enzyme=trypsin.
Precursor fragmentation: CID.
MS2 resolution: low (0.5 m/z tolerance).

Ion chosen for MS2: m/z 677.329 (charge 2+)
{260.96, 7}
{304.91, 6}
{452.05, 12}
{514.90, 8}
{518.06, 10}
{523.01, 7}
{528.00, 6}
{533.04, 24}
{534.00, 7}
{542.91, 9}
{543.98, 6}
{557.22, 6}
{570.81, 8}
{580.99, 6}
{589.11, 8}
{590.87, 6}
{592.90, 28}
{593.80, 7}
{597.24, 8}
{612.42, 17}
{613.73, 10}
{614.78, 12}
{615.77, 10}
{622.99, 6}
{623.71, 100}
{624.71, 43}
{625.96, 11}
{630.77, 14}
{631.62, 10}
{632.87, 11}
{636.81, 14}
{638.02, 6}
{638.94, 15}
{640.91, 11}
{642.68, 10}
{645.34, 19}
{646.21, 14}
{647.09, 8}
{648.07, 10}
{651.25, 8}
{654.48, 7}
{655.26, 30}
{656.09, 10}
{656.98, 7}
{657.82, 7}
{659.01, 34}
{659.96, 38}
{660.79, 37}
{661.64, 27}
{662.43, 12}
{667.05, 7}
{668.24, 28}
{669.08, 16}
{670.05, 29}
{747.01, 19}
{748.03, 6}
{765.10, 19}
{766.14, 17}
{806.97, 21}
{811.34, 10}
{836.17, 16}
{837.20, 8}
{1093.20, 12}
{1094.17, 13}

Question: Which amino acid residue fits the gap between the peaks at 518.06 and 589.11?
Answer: The difference is 71.05, which corresponds to alanine (A), residue mass 71.04.

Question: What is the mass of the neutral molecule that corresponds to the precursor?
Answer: 1352.643 Da [(m/z − 1.00728) × 2].

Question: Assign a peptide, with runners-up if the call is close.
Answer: LM[Oxidation]EQAGGQAFTGK - 0.99

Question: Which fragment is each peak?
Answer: 260.96 [b2]; 304.91 [y3]; 452.05 [y4]; 518.06 [b4]; 523.01 [y5]; 589.11 [b5]; 651.25 [y6]; 668.24 [precursor-H2O(2+)]; 765.10 [y8]; 836.17 [y9]; 837.20 [y9 M+1]; 1093.20 [y11]

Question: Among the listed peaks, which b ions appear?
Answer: b2, b4 and b5.

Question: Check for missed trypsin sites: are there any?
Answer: Missed sites: 0.

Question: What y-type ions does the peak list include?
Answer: y3, y4, y5, y6, y8, y9 and y11.

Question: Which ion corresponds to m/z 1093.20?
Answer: The annotation at m/z 1093.20 is y11, which stands for the last 11 residues (EQAGGQAFTGK), charge 1+.